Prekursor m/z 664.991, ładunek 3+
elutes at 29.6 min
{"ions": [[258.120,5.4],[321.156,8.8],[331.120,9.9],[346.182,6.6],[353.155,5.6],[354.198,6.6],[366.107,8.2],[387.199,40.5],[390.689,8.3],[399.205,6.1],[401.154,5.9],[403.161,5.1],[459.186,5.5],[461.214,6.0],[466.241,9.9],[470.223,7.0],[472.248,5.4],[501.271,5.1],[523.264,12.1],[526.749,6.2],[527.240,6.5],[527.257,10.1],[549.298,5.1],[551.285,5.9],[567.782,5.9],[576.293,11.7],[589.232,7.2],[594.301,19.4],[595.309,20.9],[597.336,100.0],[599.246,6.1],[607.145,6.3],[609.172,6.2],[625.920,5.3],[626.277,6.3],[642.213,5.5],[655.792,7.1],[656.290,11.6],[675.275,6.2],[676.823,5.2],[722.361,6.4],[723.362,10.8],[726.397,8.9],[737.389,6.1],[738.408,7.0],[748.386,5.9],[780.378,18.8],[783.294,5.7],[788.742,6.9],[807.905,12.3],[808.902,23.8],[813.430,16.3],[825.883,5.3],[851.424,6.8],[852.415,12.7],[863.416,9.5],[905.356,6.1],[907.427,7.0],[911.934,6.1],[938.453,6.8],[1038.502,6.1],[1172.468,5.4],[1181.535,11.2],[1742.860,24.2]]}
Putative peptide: HSQIGAWASDQSQPLPDR
Est. probability: 99%
Mods: none
Molecular formula: C85H129N27O29
Calculated mass: 1991.9450 Da
Intensity explained: 44%
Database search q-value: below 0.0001
Protein: Pyridoxine/pyridoxamine 5'-phosphate oxidase (pdxH, B8H292)
Location: 140-157
Species: Caulobacter vibrioides
Order not shown by the fragments: H1-Q3, S12-Q13, P14-L15, D17-R18
Assigned peaks: y3+ 387.199; y5+ 597.336; b3+ 353.155; b4+ 466.241; b5+ 523.264; b6+ 594.301; b7+ 780.378; b7++ 390.689; b8+ 851.424; b9+ 938.453; b10++ 527.240; b11+ 1181.535; b16++ 852.415; y6-H2O++ 354.198; b6-H2O+ 576.293; b9-NH3++ 461.214; b12-NH3++ 626.277; int(DQSQ) 459.186

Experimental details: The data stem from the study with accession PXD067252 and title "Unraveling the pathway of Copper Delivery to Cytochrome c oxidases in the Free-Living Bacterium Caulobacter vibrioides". The sample under study is from Caulobacter vibrioides NA1000. Cleaved with trypsin. MS used: timsTOF Pro.